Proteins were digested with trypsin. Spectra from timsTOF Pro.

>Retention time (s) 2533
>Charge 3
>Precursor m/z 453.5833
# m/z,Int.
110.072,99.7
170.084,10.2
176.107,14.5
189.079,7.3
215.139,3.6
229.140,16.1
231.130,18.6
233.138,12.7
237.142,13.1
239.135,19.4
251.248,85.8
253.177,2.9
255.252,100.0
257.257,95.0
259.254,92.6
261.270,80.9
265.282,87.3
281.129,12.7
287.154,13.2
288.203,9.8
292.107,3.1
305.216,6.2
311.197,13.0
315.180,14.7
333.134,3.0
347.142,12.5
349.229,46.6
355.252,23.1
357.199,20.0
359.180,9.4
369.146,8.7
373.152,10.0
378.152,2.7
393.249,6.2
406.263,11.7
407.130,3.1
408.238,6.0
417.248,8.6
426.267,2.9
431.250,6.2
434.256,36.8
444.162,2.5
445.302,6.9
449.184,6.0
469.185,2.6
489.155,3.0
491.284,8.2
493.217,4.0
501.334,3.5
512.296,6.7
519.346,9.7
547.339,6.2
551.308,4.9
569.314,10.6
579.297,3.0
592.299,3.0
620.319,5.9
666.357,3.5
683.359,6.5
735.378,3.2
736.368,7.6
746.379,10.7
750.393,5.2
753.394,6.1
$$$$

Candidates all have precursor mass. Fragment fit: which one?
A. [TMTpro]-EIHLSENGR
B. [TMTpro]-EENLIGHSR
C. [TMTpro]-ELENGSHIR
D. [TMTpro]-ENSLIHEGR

Selected: C, [TMTpro]-ELENGSHIR.

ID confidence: high, 99%
Assigned peaks: 288.203 [y2] | 512.296 [y4] | 569.314 [y5] | 683.359 [y6] | 434.256 [b1] | 547.339 [b2] | 408.238 [y3-NH3] | 551.308 [y5-H2O] | 406.263 [a1] | 519.346 [a2] | 110.072 [H immonium] | 305.216 [intact tag]